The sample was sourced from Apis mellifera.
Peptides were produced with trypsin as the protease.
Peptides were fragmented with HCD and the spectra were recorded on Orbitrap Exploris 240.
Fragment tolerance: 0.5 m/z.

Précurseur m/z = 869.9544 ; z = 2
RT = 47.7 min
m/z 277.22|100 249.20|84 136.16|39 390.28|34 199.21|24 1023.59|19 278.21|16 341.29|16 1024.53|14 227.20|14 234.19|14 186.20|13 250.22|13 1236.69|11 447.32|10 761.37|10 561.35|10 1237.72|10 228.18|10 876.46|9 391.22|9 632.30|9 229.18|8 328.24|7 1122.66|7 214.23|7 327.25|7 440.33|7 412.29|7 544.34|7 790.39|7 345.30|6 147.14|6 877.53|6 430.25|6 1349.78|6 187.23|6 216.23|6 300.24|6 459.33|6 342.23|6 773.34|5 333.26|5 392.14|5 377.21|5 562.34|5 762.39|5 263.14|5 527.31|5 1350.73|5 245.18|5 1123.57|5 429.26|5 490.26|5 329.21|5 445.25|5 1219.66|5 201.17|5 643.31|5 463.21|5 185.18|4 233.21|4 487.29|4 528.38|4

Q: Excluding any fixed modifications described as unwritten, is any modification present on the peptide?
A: Modifications to report: none.

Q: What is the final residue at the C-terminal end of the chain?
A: K = lysine.

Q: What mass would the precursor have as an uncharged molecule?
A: 1737.894 Da [(m/z − 1.00728) × 2].

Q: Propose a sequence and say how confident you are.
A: YILINVFDEANNVSK [99%]

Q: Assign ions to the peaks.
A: y1 = 147.14, y2 = 234.19, y3 = 333.26, y4 = 447.32, y5 = 561.35, y6 = 632.30, y7 = 761.37, y8 = 876.46, y9 = 1023.59, y10 = 1122.66, y11 = 1236.69, y12 = 1349.78, b2 = 277.22, b3 = 390.28, y2-H2O = 216.23, y4-H2O = 429.26, y5-NH3 = 544.34, y11-NH3 = 1219.66, a2 = 249.20, b3 iso1 = 391.22, y7 iso1 = 762.39, y8 iso1 = 877.53, y9 iso1 = 1024.53, y10 iso1 = 1123.57, y11 iso1 = 1237.72, y12 iso1 = 1350.73

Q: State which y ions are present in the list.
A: y1, y2, y3, y4, y5, y6, y7, y8, y9, y10, y11 and y12.

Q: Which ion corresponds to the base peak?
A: The identity of the m/z 277.22 peak is b2: the first 2 residues (YI), charge 1+.

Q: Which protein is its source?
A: Sex-regulated protein janus-A (100576467, A0A7M7G9V0), residues 53 to 67.

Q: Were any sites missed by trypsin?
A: No, none.